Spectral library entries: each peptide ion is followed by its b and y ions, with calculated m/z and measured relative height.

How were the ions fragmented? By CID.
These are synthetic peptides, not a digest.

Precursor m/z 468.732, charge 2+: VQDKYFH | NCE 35
156.077 250 y1
228.134 240 b2
303.145 80 y2
343.161 100 b3
355.169 40 y5++
419.198 360 y6++
594.303 190 y4
634.320 50 b5
709.330 999 y5
781.388 310 b6
837.389 50 y6

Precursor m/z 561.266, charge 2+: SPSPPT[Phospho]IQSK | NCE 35
185.092 180 b2
234.145 60 y2
272.124 150 b3
328.654 30 y5++
362.203 130 y3
369.177 40 b4
377.181 100 y6++
425.707 410 y7++
469.223 999 y8++
475.287 90 y4
517.750 290 y9++
647.244 30 b6
656.302 80 y5
753.354 300 y6
760.328 20 b7
850.407 490 y7
888.386 30 b8
937.439 150 y8
975.418 90 b9

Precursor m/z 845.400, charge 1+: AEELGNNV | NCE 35
330.130 90 b3
346.172 40 y3
403.194 330 y4
443.214 120 b4
500.235 190 b5
516.278 529 y5
614.278 589 b6
645.320 559 y6
728.321 999 b7
774.363 30 y7

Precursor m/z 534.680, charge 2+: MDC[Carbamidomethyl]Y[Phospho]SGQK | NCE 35
247.075 350 b2
275.171 90 y2
331.631 110 y5++
332.193 70 y3
407.105 240 b3
411.646 519 y6++
419.225 330 y4
469.160 559 y7++
650.135 50 b4
662.255 440 y5
737.167 240 b5
794.188 80 b6
822.285 999 y6
922.247 170 b7
937.312 549 y7

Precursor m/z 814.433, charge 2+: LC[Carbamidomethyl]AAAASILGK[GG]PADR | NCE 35
274.122 20 b2
290.146 20 y2
345.159 30 b3
361.183 20 y3
416.196 40 b4
458.236 969 y4
487.233 60 b5
492.285 10 y8++
535.801 10 y9++
558.270 100 b6
571.320 20 y10++
585.819 20 b11++
606.838 20 y11++
634.345 20 b12++
642.357 50 y12++
645.302 50 b7
669.864 100 b13++
677.875 50 y13++
700.374 300 y5
727.377 50 b14++
757.395 999 y6
758.387 519 b8
870.479 470 y7
871.471 340 b9
928.492 50 b10
983.563 140 y8
1070.595 240 y9
1141.632 180 y10
1170.630 619 b11
1212.670 80 y11
1283.707 30 y12
1338.720 10 b13
1354.744 30 y13
1453.747 40 b14

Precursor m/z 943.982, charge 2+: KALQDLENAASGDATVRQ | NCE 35
303.178 90 y2
313.223 60 b3
402.246 80 y3
441.282 50 b4
452.728 20 y9++
503.294 170 y4
527.780 20 b10++
545.268 10 y11++
556.309 300 b5
571.296 40 b11++
574.331 979 y5
666.331 20 y13++
669.393 250 b6
689.358 120 y6
692.839 30 b14++
743.363 30 b15++
746.379 490 y7
787.874 40 y15++
792.897 20 b16++
798.436 400 b7
833.411 979 y8
844.416 90 y16++
870.947 979 b17++
879.935 410 y17++
904.448 999 y9
912.479 410 b8
975.485 509 y10
983.516 280 b9
1054.553 310 b10
1089.528 899 y11
1141.585 170 b11
1198.606 70 b12
1218.571 689 y12
1313.633 729 b13
1331.655 709 y13
1384.670 120 b14
1446.682 380 y14
1485.718 90 b15
1574.740 170 y15
1584.786 140 b16
1687.825 100 y16
1758.862 110 y17

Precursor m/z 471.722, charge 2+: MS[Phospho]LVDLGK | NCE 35
147.113 170 y1
204.134 150 y2
216.626 30 y4++
266.160 10 y5++
299.046 280 b2
317.218 999 y3
322.703 60 y6++
406.202 70 y7++
412.130 70 b3
432.245 649 y4
511.199 190 b4
531.314 450 y5
626.226 539 b5
644.398 500 y6
739.310 40 b6
796.331 60 b7
811.396 559 y7

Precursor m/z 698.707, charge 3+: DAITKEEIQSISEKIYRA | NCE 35
246.156 20 y2
300.155 40 b3
325.703 60 y5++
401.203 70 b4
409.219 120 y3
433.740 80 y7++
450.737 20 b8++
490.282 50 y8++
514.767 20 b9++
522.303 200 y4
529.298 10 b5
533.798 110 y9++
558.283 40 b10++
597.828 220 y10++
650.398 140 y5
654.370 280 y11++
658.341 50 b6
718.891 120 y12++
779.441 110 y6
783.412 599 y13++
786.909 10 b14++
787.383 90 b7
843.451 70 b15++
847.460 470 y14++
866.473 410 y7
897.983 999 y15++
900.467 100 b8
924.983 20 b16++
954.525 200 y16++
979.557 60 y8
1003.034 10 b17++
1028.526 40 b9
1066.589 110 y9
1115.558 40 b10
1194.648 40 y10
1228.642 20 b11
1444.717 20 b13

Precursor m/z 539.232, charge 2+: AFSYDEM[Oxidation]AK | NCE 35
218.150 20 y2
219.113 200 b2
306.145 70 b3
365.185 20 y3
469.208 20 b4
494.228 100 y4
503.713 90 y8++
584.235 40 b5
609.255 170 y5
713.278 20 b6
772.318 170 y6
859.350 999 y7
860.313 410 b7
931.350 50 b8

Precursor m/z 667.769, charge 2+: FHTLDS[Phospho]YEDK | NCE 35
262.140 160 y2
285.135 999 b2
386.182 190 b3
391.182 250 y3
472.681 20 b7++
475.181 40 y7++
499.266 310 b4
525.705 70 y8++
537.202 70 b8++
554.246 180 y4
594.234 330 y9++
614.293 330 b5
721.244 220 y5
781.292 10 b6
836.271 80 y6
949.355 220 y7
1050.403 789 y8
1073.398 170 b8
1188.425 120 b9

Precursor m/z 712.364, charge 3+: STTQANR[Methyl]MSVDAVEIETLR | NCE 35
288.203 90 y2
290.135 30 b3
316.192 10 y5++
380.714 20 y6++
387.199 30 b7++
389.251 260 y3
418.193 20 b4
430.248 40 y7++
452.719 30 b8++
489.230 40 b5
496.235 70 b9++
518.293 529 y4
523.280 60 y9++
545.769 170 b10++
572.814 40 y10++
603.273 290 b6
616.330 80 y11++
631.377 729 y5
638.801 739 b12++
681.850 130 y12++
688.335 769 b13++
752.857 539 b14++
760.420 999 y6
766.909 40 y13++
773.390 70 b7
809.399 410 b15++
823.930 120 y14++
859.488 609 y7
873.920 440 b16++
904.431 80 b8
923.478 90 y16++
924.444 250 b17++
930.525 270 y8
974.002 130 y17++
980.986 170 b18++
991.463 60 b9
1024.526 30 y18++
1045.552 300 y9
1090.531 80 b10
1144.621 60 y10
1205.558 20 b11
1231.653 30 y11
1276.595 60 b12
1375.663 20 b13

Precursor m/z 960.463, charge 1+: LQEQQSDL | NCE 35
371.193 40 b3
462.219 70 y4
499.251 150 b4
590.278 110 y5
627.310 360 b5
714.342 290 b6
719.321 270 y6
829.369 999 b7
847.379 70 y7

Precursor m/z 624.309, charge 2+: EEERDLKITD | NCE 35
235.092 232 y2
330.135 23 b5++
348.177 93 y3
430.745 46 y7++
450.725 46 b7++
476.271 93 y4
495.267 558 y8++
507.267 999 b8++
544.236 256 b4
557.791 70 b9++
559.788 209 y9++
589.356 256 y5
659.263 279 b5
772.347 163 b6
900.442 209 b7
1013.526 70 b8

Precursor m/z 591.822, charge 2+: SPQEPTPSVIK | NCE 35
185.092 10 b2
260.197 20 y2
313.151 30 b3
371.229 100 y7++
442.193 350 b4
446.297 20 y4
499.779 110 y9++
539.246 90 b5
543.350 130 y5
548.306 150 y10++
640.294 30 b6
644.398 20 y6
741.451 999 y7
870.493 200 y8
923.447 40 b9
998.552 90 y9
1036.531 50 b10